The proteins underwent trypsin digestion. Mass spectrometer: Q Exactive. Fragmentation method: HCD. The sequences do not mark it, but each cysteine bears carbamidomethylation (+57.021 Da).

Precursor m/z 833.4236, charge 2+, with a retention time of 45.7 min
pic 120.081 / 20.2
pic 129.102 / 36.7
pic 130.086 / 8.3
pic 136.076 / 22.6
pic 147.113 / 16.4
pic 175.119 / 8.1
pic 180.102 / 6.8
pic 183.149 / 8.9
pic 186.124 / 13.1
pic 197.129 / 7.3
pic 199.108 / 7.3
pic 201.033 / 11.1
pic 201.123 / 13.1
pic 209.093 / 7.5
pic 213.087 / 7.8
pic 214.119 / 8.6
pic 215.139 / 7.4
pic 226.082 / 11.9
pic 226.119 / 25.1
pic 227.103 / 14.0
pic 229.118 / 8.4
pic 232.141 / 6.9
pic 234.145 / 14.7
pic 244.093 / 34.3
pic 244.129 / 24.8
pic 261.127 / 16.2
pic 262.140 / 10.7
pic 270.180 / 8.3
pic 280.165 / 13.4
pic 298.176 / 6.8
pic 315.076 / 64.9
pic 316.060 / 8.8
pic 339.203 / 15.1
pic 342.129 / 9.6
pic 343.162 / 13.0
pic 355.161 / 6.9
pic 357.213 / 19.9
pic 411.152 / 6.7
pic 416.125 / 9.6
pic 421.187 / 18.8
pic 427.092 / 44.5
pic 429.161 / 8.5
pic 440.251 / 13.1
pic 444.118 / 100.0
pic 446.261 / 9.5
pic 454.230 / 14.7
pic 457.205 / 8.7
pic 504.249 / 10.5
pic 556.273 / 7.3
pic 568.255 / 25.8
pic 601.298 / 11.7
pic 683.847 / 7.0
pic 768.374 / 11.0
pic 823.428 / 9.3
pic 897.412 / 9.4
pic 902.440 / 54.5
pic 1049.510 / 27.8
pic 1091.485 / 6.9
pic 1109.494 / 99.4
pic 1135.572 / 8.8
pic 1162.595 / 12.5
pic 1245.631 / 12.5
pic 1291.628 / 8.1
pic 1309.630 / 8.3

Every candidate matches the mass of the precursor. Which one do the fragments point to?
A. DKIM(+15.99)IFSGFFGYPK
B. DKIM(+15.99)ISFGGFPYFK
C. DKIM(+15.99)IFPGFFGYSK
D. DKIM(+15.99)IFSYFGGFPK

C, which is DKIM(+15.99)IFPGFFGYSK. Matched b and y ions: 8 for A, 7 for B, 11 for C and 8 for D.

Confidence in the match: 99%
What each peak is:
147.113: y1
234.145: y2
454.230: y4
601.298: y5
902.440: y8
1049.510: y9
1162.595: y10
1309.630: y11
244.129: b2
357.213: b3
504.249: b4
129.102: y1-H2O
130.086: y1-NH3
1245.631: y11-CH4SO
1291.628: y11-H2O
226.119: b2-H2O
227.103: b2-NH3
339.203: b3-H2O
440.251: b4-CH4SO
120.081: immonium F
136.076: immonium Y